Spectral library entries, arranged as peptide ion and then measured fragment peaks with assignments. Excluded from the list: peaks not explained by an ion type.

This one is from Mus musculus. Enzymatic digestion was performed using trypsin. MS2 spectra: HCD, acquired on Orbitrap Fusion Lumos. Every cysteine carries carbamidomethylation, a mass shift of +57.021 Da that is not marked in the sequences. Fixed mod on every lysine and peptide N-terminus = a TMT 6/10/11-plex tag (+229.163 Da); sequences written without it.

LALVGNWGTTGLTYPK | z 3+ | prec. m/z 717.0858
(136.076, 61) immonium Y
(159.076, 19) int(GT)
(159.092, 211) immonium W
(230.170, 198) whole tag
(237.168, 35) y2++
(254.150, 29) int(TGL-H2O)
(272.160, 30) int(TGL)
(315.259, 27) a1
(343.254, 55) b1
(376.276, 214) y1
(386.297, 19) a2
(414.291, 154) b2
(473.328, 999) y2
(499.381, 26) a3
(527.376, 299) b3
(598.449, 27) a4
(618.381, 19) y3-H2O
(626.443, 295) b4
(636.391, 197) y3
(683.465, 201) b5
(737.439, 228) y4
(769.513, 98) a6
(797.508, 608) b6
(850.523, 39) y5
(889.534, 17) y6-H2O
(907.544, 85) y6
(955.590, 63) a7
(983.586, 139) b7
(1008.592, 38) y7
(1023.582, 34) b8-NH3
(1040.608, 127) b8
(1113.659, 19) a9
(1123.642, 31) b9-H2O
(1141.655, 51) b9
(1299.724, 46) b11
Conf.: high

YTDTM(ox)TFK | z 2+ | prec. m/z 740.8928
(230.170, 486) whole tag
(365.239, 113) a1
(376.276, 194) y1
(393.234, 110) b1
(494.282, 48) b2
(523.344, 148) y2
(609.309, 264) b3
(624.392, 92) y3
(682.361, 30) a4
(707.429, 69) y4-CH4SO
(708.893, 999) prec-CH4SO++
(710.356, 67) b4
(793.393, 60) b5-CH4SO
(808.477, 174) y5-CH4SO
(894.440, 65) b6-CH4SO
(923.505, 62) y6-CH4SO
(1024.551, 137) y7-CH4SO
(1041.509, 27) b7-CH4SO
Conf.: high